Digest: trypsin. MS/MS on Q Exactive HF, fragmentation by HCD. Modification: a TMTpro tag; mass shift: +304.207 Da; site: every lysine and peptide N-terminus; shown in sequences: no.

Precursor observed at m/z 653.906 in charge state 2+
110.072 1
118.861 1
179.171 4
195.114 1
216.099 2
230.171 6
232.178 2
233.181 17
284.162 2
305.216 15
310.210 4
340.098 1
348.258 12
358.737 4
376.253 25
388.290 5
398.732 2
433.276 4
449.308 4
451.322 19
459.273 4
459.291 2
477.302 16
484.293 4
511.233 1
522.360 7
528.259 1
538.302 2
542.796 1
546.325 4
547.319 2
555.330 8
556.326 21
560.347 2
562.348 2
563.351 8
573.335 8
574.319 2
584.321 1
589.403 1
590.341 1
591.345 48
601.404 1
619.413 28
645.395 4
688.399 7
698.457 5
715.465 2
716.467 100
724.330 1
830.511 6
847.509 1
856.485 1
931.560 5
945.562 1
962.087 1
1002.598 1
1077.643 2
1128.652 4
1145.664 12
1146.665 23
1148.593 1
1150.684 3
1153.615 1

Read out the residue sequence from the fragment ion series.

With a charge of 2+, the precursor at m/z 653.906 amounts to 1305.797 Da as a neutral molecule.

The y series goes from the C-terminus, and its starting value is water plus a proton (19.018):
y1 451.322: +432.304 = K(+304.21)
y2 522.360: +71.038 = A
y3 619.413: +97.053 = P
y4 716.467: +97.054 = P
y5 830.511: +114.044 = N
y6 931.560: +101.049 = T
Delta mass, final y ion to intact peptide (MH+): 375.24 = A with the terminal +304.21

b-ion ladder, read starting at the N-terminus, from a single proton (1.007):
b1 376.253: +375.246 = A with the terminal +304.21
b2 477.302: +101.049 = T
b3 591.345: +114.043 = N
b4 688.399: +97.054 = P
b6 856.485: +168.086 = a gap that could be A + P
Gap between the last b ion and the whole peptide (MH+, less water): 432.31 = K(+304.21)

The peptide assignment is ATNPPAK, for which the calculated mass is 1305.790 Da.

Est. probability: 99%
Peaks accounted for:
- y_4+, 716.467
- b_3+, 591.345
- y_3+, 619.413
- b_1+, 376.253
- y_1+, 451.322
- b_2+, 477.302
- whole tag, 305.216
- a_1+, 348.258
- b_3-H2O+, 573.335
- a_3+, 563.351
- y_2+, 522.360
- b_4+, 688.399
- y_5+, 830.511
- y_4-H2O+, 698.457
- y_6+, 931.560
- prec-NH3++, 645.395
- y_4++, 358.737
- a_2+, 449.308
- b_2-H2O+, 459.291
- int TN, 216.099
- b_3-NH3+, 574.319
- b_6+, 856.485
- int PP, 195.114
- y_3-H2O+, 601.404